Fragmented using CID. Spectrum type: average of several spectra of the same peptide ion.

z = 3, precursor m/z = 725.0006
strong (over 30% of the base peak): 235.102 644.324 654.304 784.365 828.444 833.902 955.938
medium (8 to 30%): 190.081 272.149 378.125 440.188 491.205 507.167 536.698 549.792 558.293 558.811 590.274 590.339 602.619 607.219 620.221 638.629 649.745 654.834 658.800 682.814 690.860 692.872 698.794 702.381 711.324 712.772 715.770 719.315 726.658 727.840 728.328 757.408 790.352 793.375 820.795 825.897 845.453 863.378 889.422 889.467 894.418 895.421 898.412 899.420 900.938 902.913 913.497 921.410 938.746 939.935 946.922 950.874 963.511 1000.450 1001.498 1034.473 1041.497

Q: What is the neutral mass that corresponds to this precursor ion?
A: It comes to 2171.980 Da, via (m/z − 1.00728) × 3.

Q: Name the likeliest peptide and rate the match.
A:
  DFDEVLFEHFAEEFKDR, very strong, 99%

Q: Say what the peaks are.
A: a2 235.102, b3 378.125, internal FDEV 491.205, b4 507.167, y10(2+) 654.304, b6 719.315, y11(2+) 727.840, y12(2+) 784.365, y13(2+) 833.902, y14-H2O(2+) 889.422, y7 894.418, y14(2+) 898.412, y15-H2O(2+) 946.922, y15(2+) 955.938, y8 1041.497

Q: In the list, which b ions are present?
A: b3, b4 and b6.

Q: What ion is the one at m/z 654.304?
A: That's y10(2+) at m/z 654.304, in other words the last 10 residues (EHFAEEFKDR), charge 2+.

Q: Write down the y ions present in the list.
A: y7, y8, y10, y11, y12, y13, y14 and y15.